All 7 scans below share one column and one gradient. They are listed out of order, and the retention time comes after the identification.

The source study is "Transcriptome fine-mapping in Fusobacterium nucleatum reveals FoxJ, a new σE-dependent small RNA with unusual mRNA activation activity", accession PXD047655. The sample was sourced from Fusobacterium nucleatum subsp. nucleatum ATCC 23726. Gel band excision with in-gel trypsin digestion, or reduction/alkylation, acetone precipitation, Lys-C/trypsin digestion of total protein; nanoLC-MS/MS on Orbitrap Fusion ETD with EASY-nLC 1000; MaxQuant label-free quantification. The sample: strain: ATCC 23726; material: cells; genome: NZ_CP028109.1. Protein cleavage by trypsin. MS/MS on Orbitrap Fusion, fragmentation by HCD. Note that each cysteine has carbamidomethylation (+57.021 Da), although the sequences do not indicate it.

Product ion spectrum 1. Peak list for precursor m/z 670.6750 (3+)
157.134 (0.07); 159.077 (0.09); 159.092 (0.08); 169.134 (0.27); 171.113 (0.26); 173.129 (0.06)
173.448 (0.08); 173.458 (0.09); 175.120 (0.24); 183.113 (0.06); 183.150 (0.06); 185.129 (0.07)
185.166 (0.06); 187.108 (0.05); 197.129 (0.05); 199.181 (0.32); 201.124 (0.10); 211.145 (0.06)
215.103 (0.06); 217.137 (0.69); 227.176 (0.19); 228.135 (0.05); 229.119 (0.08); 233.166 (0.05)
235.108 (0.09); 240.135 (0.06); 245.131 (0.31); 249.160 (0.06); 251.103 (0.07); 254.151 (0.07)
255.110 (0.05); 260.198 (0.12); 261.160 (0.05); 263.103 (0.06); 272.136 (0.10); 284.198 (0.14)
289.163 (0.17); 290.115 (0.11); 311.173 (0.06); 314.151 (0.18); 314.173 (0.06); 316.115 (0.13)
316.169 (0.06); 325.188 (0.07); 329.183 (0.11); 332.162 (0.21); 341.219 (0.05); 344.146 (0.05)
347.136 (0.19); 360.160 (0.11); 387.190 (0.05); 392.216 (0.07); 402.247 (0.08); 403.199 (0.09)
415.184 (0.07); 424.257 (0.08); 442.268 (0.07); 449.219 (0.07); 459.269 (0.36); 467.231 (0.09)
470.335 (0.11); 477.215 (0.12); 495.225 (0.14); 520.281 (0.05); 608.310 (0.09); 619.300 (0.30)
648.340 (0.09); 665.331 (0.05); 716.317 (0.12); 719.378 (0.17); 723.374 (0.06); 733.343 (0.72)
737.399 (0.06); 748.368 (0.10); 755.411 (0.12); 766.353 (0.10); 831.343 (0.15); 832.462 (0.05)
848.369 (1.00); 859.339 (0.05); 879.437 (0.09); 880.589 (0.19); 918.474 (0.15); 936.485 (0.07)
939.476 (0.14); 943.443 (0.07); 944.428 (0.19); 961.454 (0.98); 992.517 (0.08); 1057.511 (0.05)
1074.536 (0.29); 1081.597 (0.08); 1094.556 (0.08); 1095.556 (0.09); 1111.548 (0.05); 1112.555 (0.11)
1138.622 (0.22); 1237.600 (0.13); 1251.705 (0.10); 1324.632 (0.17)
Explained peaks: 175.120 y1; 289.163 y2; 402.247 y3; 459.269 y4; 619.300 y5; 733.343 y6; 848.369 y7; 961.454 y8; 1074.536 y9; 1237.600 y10; 1324.632 y11; 171.113 b2; 284.198 b3; 341.219 b4; 442.268 b5; 936.485 b9; 272.136 y2-NH3; 716.317 y6-NH3; 831.343 y7-NH3; 943.443 y8-H2O; 944.428 y8-NH3; 1057.511 y9-NH3; 424.257 b5-H2O; 755.411 b8-H2O; 918.474 b9-H2O; 157.134 internal-AI-CO; 159.077 internal-GT; 185.129 internal-AI; 199.181 internal-IL-CO; 201.124 internal-LD-CO; 227.176 internal-IL; 228.135 internal-IN; 229.119 internal-LD; 235.108 internal-FS; 245.131 internal-PF; 251.103 internal-SY; 314.151 internal-PFS-H2O; 332.162 internal-PFS; 403.199 internal-GTPF; 495.225 internal-PFSY; 608.310 internal-PFSYI
Hits:
* VAIGTPFSYILDNCGINR [high]
RT: 117.4 min

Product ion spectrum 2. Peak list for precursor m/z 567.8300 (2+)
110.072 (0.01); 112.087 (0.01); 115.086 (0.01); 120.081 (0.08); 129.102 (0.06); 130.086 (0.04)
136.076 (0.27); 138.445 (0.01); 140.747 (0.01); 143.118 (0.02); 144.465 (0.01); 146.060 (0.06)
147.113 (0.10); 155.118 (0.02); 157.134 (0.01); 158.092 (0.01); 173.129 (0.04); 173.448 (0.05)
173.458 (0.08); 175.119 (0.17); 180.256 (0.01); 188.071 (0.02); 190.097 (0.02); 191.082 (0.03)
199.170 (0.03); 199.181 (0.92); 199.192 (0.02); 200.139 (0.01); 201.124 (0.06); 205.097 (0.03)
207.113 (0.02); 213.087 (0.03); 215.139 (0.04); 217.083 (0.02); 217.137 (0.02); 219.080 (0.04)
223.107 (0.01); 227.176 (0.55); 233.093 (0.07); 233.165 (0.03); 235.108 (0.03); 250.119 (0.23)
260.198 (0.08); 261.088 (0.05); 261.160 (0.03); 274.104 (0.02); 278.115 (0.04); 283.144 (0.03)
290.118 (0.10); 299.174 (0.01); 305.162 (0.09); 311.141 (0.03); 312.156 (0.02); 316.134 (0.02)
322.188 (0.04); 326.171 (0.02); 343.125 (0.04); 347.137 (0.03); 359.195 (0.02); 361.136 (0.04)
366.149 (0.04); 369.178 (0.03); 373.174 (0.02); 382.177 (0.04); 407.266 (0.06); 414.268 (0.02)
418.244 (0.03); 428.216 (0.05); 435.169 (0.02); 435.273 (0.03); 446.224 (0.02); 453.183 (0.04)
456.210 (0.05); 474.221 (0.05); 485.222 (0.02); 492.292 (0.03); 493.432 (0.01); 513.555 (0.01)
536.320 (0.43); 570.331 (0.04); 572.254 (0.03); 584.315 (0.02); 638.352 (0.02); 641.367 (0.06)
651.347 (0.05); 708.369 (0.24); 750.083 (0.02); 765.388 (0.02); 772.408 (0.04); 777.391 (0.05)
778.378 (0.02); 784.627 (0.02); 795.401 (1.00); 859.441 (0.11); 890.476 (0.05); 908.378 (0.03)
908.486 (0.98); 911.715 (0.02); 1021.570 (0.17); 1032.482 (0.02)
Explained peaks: 175.119 y1; 322.188 y2; 435.273 y3; 536.320 y4; 651.347 y5; 708.369 y6; 795.401 y7; 908.486 y8; 1021.570 y9; 227.176 b2; 158.092 y1-NH3; 305.162 y2-NH3; 418.244 y3-NH3; 777.391 y7-H2O; 778.378 y7-NH3; 890.476 y8-H2O; 199.181 a2; 173.129 internal-IS-CO; 201.124 internal-IS; 215.139 internal-TL; 217.083 internal-DT; 233.165 internal-LF-CO; 261.160 internal-LF; 274.104 internal-GDT; 361.136 internal-SGDT; 373.174 internal-ISGD; 112.087 Imm-R-NH3; 120.081 Imm-F
Hits:
* ILISGDTLFR [high]
Probably co-isolated: NYSMAYFLK (2+), giving 147.113 y1; 260.198 y2; 278.115 b2; 407.266 y3; 570.331 y4; 641.367 y5; 772.408 y6; 859.441 y7
RT: 91.5 min

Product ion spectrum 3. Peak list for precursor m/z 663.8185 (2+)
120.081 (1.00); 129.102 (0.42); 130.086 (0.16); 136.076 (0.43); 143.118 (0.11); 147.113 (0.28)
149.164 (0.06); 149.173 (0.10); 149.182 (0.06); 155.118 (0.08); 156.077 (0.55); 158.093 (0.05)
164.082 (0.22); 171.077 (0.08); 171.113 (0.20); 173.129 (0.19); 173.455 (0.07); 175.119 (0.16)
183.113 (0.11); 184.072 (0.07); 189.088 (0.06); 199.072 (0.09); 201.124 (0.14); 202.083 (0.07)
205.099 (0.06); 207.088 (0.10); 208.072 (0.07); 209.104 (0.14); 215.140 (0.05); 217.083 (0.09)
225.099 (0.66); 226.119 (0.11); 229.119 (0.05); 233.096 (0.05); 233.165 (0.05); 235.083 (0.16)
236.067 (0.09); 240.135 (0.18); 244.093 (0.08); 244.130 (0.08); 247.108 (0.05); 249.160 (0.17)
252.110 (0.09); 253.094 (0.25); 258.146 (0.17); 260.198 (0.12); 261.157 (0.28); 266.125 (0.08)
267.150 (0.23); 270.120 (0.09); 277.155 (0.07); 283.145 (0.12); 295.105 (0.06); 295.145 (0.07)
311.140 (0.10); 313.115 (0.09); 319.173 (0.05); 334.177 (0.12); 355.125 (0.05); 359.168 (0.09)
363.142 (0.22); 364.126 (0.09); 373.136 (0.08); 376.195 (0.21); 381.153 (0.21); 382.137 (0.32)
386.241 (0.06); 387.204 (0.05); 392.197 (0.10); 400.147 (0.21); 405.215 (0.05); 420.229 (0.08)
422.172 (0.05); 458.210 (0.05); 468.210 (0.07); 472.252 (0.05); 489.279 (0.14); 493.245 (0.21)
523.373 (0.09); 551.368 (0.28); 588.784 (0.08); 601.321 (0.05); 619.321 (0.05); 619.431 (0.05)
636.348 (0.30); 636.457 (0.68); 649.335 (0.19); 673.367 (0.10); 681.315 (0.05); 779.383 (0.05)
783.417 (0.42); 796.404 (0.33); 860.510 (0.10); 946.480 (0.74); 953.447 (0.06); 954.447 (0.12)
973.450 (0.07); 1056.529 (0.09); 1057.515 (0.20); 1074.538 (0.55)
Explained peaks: 147.113 y1; 261.157 y2; 392.197 y3; 493.245 y4; 649.335 y6; 796.404 y7; 217.083 b2; 129.102 y1-H2O; 130.086 y1-NH3; 244.130 y2-NH3; 779.383 y7-NH3; 199.072 b2-H2O; 313.115 b3-H2O; 400.147 b4-H2O; 189.088 a2; 240.135 internal-GVT-H2O; 258.146 internal-GVT; 405.215 internal-SIFG; 120.081 Imm-F
Hits:
* ESNSIFGVTMNK [fairly high]
RT: 78.4 min

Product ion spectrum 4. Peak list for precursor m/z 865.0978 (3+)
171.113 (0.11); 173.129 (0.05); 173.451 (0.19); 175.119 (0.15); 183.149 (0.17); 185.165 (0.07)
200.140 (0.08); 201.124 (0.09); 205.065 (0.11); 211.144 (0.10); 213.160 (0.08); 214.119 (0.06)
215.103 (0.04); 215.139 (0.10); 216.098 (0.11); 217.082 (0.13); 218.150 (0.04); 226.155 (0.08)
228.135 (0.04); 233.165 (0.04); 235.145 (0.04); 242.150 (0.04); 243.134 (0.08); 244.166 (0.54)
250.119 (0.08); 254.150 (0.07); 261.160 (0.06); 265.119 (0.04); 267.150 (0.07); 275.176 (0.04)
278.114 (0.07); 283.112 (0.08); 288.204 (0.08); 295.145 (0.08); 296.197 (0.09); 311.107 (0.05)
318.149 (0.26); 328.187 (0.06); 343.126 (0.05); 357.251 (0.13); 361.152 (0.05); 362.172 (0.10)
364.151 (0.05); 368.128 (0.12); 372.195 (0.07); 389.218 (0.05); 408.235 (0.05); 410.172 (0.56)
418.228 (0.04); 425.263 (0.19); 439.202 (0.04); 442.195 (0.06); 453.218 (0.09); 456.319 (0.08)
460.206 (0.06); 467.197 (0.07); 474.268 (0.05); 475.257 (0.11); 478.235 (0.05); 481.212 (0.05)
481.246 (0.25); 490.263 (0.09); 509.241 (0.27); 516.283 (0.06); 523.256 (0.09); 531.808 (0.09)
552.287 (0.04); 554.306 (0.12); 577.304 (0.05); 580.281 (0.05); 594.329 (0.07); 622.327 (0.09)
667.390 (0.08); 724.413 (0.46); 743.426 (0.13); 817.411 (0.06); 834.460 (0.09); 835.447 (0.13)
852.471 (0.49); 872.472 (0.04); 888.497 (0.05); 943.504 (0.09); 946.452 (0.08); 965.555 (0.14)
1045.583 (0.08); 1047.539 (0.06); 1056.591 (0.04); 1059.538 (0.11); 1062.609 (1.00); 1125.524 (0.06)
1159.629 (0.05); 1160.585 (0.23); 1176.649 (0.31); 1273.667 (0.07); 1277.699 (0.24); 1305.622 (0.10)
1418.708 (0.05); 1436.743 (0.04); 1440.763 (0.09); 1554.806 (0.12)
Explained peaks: 175.119 y1; 288.204 y2; 425.263 y3; 554.306 y4; 667.390 y5; 724.413 y6; 852.471 y7; 965.555 y8; 1062.609 y9; 531.808 y9(2+); 1176.649 y10; 1277.699 y11; 1440.763 y12; 1554.806 y13; 171.113 b2; 318.149 b3; 481.212 b4; 580.281 b5; 408.235 y3-NH3; 834.460 y7-H2O; 835.447 y7-NH3; 418.228 y7-NH3(2+); 1045.583 y9-NH3; 1159.629 y10-NH3; 254.150 b3-CH4SO; 516.283 b5-CH4SO; 453.218 a4; 552.287 a5; 368.128 internal-GM[+15.9949]Y; 410.172 internal-M[+15.9949]YV; 467.197 internal-GM[+15.9949]YV
Hits:
* IGM[+15.9949]YVDTSGVNYTNPIQGLEHLR [high]
Probably co-isolated: EISQITLEDLDIEGR (2+), giving 243.134 b2; 474.268 y4; 817.411 y7; 946.452 y8; 1059.538 y9; 1160.585 y10; 1273.667 y11
RT: 100.1 min

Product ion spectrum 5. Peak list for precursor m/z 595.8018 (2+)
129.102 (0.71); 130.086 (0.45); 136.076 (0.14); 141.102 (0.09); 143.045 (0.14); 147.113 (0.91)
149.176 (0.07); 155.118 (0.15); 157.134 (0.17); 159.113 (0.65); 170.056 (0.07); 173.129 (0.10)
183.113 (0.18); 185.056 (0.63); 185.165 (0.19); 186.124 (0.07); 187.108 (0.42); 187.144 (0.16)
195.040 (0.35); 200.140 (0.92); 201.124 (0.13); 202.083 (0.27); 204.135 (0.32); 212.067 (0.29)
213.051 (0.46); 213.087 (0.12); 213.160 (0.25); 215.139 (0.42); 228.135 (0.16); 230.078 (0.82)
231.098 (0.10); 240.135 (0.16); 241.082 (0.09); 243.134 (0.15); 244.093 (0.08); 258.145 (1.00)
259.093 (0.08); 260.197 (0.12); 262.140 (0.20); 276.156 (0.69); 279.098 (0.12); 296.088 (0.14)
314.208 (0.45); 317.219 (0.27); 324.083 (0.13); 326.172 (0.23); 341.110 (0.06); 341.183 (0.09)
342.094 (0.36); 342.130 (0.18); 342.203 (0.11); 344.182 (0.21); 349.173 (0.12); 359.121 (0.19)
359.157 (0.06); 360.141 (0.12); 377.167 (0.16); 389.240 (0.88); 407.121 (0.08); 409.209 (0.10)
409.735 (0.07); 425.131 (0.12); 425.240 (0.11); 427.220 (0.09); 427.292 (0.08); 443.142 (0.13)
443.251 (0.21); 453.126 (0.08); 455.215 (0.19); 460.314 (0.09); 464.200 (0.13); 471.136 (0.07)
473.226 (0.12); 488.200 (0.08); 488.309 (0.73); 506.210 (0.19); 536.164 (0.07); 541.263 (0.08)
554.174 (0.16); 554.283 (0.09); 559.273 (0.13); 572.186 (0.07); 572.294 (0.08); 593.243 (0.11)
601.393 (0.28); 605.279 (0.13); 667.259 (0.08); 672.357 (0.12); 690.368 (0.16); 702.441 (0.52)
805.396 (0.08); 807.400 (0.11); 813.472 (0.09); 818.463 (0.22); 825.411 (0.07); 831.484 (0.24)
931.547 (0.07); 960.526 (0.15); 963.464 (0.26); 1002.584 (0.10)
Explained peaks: 147.113 y1; 262.140 y2; 377.167 y3; 506.210 y4; 605.279 y5; 805.396 y7; 963.464 y9; 228.135 b2; 129.102 y1-H2O; 130.086 y1-NH3; 359.157 y3-H2O; 360.141 y3-NH3; 488.200 y4-H2O; 473.226 y9-H2O(2+); 200.140 a2
Hits:
* NIGTSLVEDDK [fairly high]
Probably co-isolated: DNEETIVIEK (2+), giving 230.078 b2; 276.156 y2; 359.121 b3; 389.240 y3; 488.309 y4; 601.393 y5; 702.441 y6; 831.484 y7; 960.526 y8
RT: 56.6 min

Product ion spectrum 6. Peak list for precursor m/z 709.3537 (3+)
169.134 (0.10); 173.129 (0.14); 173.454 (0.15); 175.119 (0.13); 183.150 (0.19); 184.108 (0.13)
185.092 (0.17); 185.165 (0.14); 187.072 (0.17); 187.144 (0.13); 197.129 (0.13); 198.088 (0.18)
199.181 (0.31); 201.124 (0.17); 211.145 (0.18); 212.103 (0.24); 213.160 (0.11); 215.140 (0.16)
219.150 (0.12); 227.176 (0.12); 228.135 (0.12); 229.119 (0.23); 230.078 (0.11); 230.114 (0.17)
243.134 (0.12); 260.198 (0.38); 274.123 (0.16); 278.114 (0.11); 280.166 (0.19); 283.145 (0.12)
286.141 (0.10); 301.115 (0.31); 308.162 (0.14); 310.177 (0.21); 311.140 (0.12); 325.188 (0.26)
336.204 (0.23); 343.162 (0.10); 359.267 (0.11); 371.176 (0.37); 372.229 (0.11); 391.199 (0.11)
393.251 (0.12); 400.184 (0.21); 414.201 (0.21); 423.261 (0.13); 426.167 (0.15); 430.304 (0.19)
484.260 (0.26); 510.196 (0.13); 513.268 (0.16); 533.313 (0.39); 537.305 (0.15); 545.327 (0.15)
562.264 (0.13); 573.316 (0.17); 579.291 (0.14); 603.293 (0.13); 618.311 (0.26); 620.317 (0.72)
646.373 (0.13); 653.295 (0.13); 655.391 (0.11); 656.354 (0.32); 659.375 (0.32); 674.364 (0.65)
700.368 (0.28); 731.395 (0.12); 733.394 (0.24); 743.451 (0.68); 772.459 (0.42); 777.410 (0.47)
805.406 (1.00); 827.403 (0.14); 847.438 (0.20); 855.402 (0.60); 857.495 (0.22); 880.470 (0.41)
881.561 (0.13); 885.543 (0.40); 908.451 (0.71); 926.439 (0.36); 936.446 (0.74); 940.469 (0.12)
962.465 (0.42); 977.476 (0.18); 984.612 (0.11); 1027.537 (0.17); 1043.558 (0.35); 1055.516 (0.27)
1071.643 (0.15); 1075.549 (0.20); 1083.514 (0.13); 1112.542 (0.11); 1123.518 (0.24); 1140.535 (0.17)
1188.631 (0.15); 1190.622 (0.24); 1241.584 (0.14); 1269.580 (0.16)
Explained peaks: 260.198 y2; 187.144 y3(2+); 533.313 y4; 743.451 y6; 372.229 y6(2+); 857.495 y7; 1043.558 y9; 1190.622 y10; 573.316 b5; 674.364 b6; 805.406 b7; 936.446 b8; 1083.514 b9; 1140.535 b10; 1269.580 b11; 656.354 b6-H2O; 1123.518 b10-NH3; 562.264 b10-NH3(2+); 646.373 a6; 777.410 a7; 908.451 a8; 1055.516 a9; 1112.542 a10; 1241.584 a11; 301.115 internal-GEN; 325.188 internal-NPI; 371.176 internal-PIC; 484.260 internal-PICI
Hits:
* RVGPYTMMFGENPICIIK [fairly high]
Probably co-isolated: QTLIDFYNLYK (2+), giving 230.114 b2; 310.177 y2; 423.261 y3; 537.305 y4; 700.368 y5; 847.438 y6; 962.465 y7; 1075.549 y8; 1188.631 y9
RT: 106.7 min

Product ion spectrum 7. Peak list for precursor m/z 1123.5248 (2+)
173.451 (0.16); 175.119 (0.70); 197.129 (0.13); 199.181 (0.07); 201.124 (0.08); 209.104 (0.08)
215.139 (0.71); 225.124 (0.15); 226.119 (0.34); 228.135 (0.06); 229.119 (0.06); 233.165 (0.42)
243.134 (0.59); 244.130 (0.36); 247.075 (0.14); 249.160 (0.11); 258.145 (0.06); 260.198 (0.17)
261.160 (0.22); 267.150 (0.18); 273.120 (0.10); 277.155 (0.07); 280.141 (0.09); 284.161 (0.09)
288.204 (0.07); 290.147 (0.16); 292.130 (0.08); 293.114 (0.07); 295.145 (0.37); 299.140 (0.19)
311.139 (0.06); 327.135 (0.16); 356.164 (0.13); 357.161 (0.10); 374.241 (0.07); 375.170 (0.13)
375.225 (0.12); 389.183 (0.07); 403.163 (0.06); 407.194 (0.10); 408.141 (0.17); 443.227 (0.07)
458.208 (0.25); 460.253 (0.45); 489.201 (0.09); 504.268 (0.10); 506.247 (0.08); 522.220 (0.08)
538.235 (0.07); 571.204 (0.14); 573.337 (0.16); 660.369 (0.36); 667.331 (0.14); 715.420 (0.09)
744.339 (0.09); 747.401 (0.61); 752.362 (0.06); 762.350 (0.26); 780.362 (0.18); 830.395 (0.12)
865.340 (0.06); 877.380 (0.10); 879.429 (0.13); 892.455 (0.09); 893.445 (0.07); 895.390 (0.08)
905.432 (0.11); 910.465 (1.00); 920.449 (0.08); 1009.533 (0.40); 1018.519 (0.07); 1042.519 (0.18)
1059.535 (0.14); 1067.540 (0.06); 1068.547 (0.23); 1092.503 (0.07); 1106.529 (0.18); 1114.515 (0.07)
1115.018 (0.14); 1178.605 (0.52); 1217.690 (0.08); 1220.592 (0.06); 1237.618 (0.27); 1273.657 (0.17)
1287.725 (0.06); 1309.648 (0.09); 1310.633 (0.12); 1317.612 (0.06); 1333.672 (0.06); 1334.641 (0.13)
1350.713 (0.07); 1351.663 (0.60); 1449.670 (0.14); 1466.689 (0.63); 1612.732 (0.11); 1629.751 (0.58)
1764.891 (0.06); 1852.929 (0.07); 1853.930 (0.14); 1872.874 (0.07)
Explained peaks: 175.119 y1; 290.147 y2; 460.253 y4; 573.337 y5; 660.369 y6; 747.401 y7; 910.465 y8; 1009.533 y9; 1237.618 y11; 1351.663 y12; 1466.689 y13; 1629.751 y14; 879.429 y15(2+); 1872.874 y16; 243.134 b2; 489.201 b4; 780.362 b6; 895.390 b7; 273.120 y2-NH3; 443.227 y4-NH3; 892.455 y8-H2O; 893.445 y8-NH3; 1220.592 y11-NH3; 1334.641 y12-NH3; 667.331 y12-H2O(2+); 1449.670 y13-NH3; 1612.732 y14-NH3; 225.124 b2-H2O; 356.164 b3-H2O; 762.350 b6-H2O; 877.380 b7-H2O; 215.139 a2; 752.362 a6; 1114.515 prec-H2O(2+); 1115.018 prec-NH3(2+); 201.124 internal-SL; 229.119 internal-LD; 244.130 internal-DK; 247.075 internal-MD; 258.145 internal-SLG; 375.170 internal-MDK; 407.194 internal-DKY; 522.220 internal-DKYD; 538.235 internal-MDKY
Hits:
* ELMDKYDNNNVYSSLGLDR [high]
RT: 83.5 min